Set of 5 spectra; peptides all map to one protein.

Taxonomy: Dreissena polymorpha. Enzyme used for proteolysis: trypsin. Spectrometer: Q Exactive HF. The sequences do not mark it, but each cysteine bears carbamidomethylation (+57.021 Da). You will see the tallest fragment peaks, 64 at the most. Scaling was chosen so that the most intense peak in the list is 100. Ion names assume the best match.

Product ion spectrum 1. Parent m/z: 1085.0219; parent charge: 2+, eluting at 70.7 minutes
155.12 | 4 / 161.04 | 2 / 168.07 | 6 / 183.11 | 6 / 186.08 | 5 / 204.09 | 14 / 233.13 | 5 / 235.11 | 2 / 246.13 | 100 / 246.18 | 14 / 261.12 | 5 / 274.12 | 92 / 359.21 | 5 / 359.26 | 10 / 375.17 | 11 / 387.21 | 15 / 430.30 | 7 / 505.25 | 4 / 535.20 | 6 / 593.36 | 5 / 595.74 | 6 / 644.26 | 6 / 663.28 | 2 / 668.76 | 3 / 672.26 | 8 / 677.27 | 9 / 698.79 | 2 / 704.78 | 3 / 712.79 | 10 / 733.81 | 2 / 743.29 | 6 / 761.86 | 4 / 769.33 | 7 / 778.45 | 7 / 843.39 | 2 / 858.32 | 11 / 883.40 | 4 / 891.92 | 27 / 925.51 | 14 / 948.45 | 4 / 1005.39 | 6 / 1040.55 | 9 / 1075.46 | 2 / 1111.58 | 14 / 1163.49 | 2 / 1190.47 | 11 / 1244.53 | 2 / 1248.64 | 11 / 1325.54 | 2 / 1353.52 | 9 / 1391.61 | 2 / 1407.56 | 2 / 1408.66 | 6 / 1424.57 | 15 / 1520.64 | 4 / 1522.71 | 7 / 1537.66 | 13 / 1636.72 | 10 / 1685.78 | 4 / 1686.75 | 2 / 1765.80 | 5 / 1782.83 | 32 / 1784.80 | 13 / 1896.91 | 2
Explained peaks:
m/z 246.18: y2
m/z 359.26: y3
m/z 430.30: y4
m/z 593.36: y5
m/z 778.45: y7
m/z 925.51: y8
m/z 1040.55: y9
m/z 1111.58: y10
m/z 1248.64: y11
m/z 1408.66: y12
m/z 1522.71: y13
m/z 761.86: y13^2
m/z 1685.78: y14
m/z 843.39: y14^2
m/z 1782.83: y15
m/z 891.92: y15^2
m/z 948.45: y16^2
m/z 274.12: b2
m/z 387.21: b3
m/z 1244.53: b10
m/z 1391.61: b11
m/z 1765.80: y15-17
m/z 883.40: y15-17^2
m/z 246.13: a2
m/z 359.21: a3
m/z 233.13: internal-PY-28
m/z 235.11: internal-YA
m/z 261.12: internal-PY
m/z 375.17: internal-PYN
m/z 535.20: internal-PYNC
m/z 672.26: internal-PYNCH
m/z 743.29: internal-PYNCHA
Peptide: CIIPYNCHADFGQYALVK (99%)

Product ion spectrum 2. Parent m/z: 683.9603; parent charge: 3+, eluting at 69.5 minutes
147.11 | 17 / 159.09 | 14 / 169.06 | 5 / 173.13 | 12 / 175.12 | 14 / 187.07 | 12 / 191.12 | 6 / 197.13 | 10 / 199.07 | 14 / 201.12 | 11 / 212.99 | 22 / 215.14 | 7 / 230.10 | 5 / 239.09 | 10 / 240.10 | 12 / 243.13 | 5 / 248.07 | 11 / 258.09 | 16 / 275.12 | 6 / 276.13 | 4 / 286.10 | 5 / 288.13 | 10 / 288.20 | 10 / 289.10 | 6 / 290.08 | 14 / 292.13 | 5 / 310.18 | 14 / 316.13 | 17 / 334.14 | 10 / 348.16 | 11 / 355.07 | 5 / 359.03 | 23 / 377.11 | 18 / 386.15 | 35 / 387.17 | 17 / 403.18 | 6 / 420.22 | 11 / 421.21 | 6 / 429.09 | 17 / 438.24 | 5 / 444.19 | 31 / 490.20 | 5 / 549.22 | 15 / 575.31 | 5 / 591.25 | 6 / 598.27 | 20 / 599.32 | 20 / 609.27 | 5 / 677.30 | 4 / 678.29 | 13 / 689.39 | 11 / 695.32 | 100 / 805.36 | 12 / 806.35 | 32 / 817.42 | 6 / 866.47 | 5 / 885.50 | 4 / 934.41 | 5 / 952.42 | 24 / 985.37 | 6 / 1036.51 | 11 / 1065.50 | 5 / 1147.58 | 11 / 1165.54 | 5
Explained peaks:
m/z 147.11: y1
m/z 310.18: y2
m/z 438.24: y3
m/z 598.27: y4
m/z 695.32: y5
m/z 348.16: y5^2
m/z 952.42: y7
m/z 1065.50: y8
m/z 187.07: b2
m/z 334.14: b3
m/z 609.27: b6
m/z 985.37: b9
m/z 420.22: y3-18
m/z 421.21: y3-17
m/z 806.35: y6-17
m/z 934.41: y7-18
m/z 169.06: b2-18
m/z 316.13: b3-18
m/z 387.17: b4-18
m/z 444.19: b5-18
m/z 591.25: b6-18
m/z 678.29: parent-17^3
m/z 215.14: internal-EI-28
m/z 230.10: internal-PC-28
m/z 243.13: internal-EI
m/z 248.07: internal-SC
m/z 258.09: internal-PC
m/z 276.13: internal-GFA
m/z 289.10: internal-CQ
m/z 290.08: internal-CE
m/z 292.13: internal-QY
m/z 377.11: internal-SCE
m/z 386.15: internal-QPC
m/z 490.20: internal-SCEI
m/z 549.22: internal-PCQY
Peptide: EGFAGFSCEIEQPCQYK (99%)

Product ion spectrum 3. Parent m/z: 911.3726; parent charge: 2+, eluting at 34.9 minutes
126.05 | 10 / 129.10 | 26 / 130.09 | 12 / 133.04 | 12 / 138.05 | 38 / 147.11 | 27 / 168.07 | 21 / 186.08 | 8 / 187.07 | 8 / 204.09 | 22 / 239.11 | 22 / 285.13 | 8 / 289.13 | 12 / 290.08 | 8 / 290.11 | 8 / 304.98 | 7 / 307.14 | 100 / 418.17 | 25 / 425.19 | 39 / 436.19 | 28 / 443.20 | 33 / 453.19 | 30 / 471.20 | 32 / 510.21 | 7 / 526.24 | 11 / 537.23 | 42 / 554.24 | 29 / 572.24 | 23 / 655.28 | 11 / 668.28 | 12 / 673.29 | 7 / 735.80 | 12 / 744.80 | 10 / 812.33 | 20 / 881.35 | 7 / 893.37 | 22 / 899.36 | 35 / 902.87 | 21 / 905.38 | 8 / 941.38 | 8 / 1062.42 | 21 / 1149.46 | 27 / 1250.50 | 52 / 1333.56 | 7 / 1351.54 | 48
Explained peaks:
m/z 147.11: y1
m/z 307.14: y2
m/z 436.19: y3
m/z 537.23: y4
m/z 668.28: y5
m/z 812.33: y7
m/z 899.36: y8
m/z 1062.42: y9
m/z 1149.46: y10
m/z 1250.50: y11
m/z 1351.54: y12
m/z 187.07: b2
m/z 471.20: b4
m/z 572.24: b5
m/z 673.29: b6
m/z 129.10: y1-18
m/z 130.09: y1-17
m/z 289.13: y2-18
m/z 290.11: y2-17
m/z 418.17: y3-18
m/z 881.35: y8-18
m/z 735.80: y13-18^2
m/z 453.19: b4-18
m/z 554.24: b5-18
m/z 655.28: b6-18
m/z 905.38: b8-18
m/z 443.20: a4
m/z 902.87: parent-17^2
m/z 239.11: internal-HT
m/z 285.13: internal-FH
m/z 290.08: internal-EC
m/z 133.04: imm C(cam)
Peptide: EGFHTTSYSGSMTECK (99%)

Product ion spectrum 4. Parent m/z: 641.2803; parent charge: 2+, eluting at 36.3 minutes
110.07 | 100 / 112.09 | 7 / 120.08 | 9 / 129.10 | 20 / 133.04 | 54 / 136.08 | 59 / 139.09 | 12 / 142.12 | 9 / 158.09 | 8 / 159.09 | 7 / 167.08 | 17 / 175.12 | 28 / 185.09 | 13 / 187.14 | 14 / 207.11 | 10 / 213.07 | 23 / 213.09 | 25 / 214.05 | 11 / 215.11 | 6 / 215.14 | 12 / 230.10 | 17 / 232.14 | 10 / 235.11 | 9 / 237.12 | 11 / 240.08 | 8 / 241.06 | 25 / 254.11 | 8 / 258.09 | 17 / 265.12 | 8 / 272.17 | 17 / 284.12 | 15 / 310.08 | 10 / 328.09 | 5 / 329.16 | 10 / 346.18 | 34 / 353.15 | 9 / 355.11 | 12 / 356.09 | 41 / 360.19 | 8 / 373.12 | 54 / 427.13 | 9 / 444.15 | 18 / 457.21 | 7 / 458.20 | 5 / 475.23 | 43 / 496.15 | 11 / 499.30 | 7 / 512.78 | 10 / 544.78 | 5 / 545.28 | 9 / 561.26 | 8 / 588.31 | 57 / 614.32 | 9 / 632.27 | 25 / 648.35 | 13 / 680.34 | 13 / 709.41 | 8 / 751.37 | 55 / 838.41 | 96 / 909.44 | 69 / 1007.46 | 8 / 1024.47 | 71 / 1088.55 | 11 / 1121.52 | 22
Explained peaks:
m/z 175.12: y1
m/z 232.14: y2
m/z 346.18: y3
m/z 475.23: y4
m/z 588.31: y5
m/z 751.37: y6
m/z 838.41: y7
m/z 909.44: y8
m/z 1024.47: y9
m/z 1121.52: y10
m/z 561.26: y10^2
m/z 258.09: b2
m/z 373.12: b3
m/z 444.15: b4
m/z 158.09: y1-17
m/z 215.11: y2-17
m/z 329.16: y3-17
m/z 457.21: y4-18
m/z 458.20: y4-17
m/z 240.08: b2-18
m/z 355.11: b3-18
m/z 133.04: a1
m/z 230.10: a2
m/z 632.27: parent-18^2
m/z 284.12: internal-PDA
m/z 112.09: imm R-17
m/z 136.08: imm Y
Peptide: CPDASYIENGR (99%)

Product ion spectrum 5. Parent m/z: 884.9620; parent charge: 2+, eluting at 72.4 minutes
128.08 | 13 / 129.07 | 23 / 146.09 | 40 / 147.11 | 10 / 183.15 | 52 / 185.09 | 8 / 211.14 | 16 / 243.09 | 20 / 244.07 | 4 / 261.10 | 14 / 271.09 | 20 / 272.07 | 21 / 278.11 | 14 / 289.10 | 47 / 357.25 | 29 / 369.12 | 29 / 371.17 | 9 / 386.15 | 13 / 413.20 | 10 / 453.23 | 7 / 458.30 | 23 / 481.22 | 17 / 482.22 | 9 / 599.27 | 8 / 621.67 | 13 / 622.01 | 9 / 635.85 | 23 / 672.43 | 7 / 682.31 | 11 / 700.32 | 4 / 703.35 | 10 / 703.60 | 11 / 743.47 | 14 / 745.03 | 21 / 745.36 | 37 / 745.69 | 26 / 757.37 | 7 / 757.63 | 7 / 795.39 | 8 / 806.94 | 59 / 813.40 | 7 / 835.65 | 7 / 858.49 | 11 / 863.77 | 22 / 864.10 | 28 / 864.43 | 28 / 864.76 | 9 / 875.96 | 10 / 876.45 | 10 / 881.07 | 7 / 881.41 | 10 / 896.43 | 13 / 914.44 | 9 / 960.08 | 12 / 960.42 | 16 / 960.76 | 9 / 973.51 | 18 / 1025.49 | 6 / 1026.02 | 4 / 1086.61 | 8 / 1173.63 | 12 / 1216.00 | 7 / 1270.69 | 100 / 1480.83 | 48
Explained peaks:
m/z 147.11: y1
m/z 357.25: y3
m/z 458.30: y4
m/z 672.43: y6
m/z 743.47: y7
m/z 858.49: y8
m/z 973.51: y9
m/z 1086.61: y10
m/z 1173.63: y11
m/z 1270.69: y12
m/z 635.85: y12^2
m/z 1480.83: y14
m/z 289.10: b2
m/z 386.15: b3
m/z 271.09: b2-18
m/z 272.07: b2-17
m/z 369.12: b3-17
m/z 481.22: b4-18
m/z 261.10: a2
m/z 875.96: parent-18^2
m/z 876.45: parent-17^2
m/z 183.15: internal-PL-28
m/z 185.09: internal-PS
m/z 211.14: internal-PL
m/z 371.17: internal-CPL
m/z 413.20: internal-PSID
m/z 599.27: internal-PSIDDA
Peptide: QCPLPSIDDATITPIK (99%)

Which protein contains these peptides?
Sushi, von Willebrand factor type A, EGF and pentraxin domain-containing protein 1 (DPMN_153624, A0A9D4J685).

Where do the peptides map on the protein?
EGFHTTSYSGSMTECK (53-68), CPDASYIENGR (143-153), CIIPYNCHADFGQYALVK (576-593), QCPLPSIDDATITPIK (715-730), EGFAGFSCEIEQPCQYK (1131-1147).

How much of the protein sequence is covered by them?
Sequence coverage: 78/1313 residues, 6%.